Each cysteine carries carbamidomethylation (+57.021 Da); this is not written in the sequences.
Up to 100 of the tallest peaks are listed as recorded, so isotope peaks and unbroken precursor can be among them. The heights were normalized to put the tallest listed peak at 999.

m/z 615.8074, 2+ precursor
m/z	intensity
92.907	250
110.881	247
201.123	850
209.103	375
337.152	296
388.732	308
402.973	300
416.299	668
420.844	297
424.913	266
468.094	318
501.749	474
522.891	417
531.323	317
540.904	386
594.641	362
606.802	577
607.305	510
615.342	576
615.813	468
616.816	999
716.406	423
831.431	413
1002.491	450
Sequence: EVGNDNADIRK, confident, 99%
Formula: C49H83N17O20
Calculated monoisotopic mass: 1229.6000 Da
Matched intensity: 44%
Backbone bonds with an ion: 5 of 10
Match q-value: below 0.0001
Protein: THIF-type NAD/FAD binding fold domain-containing protein (BATR1942_11495, A0ABN3ZBT4)
Order not shown by the fragments: E1-V2, G3-N4, N6-A7, I9-K11
Assignments:
y3 416.299
y4 531.323
y6 716.406
y7 831.431
y9 1002.491
y9++ 501.749
a2 201.123
precursor-H2O++ 606.802
precursor-H2O++ isotope 607.305

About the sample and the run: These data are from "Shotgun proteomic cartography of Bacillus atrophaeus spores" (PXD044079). Sampled organism(s): Bacillus atrophaeus ATCC 9372. The sample: strain: ATCC 9372; material: spores; extract: SDS-PAGE single band, trypsin digest. The enzyme used for digestion was trypsin. Acquired on Q Exactive HF.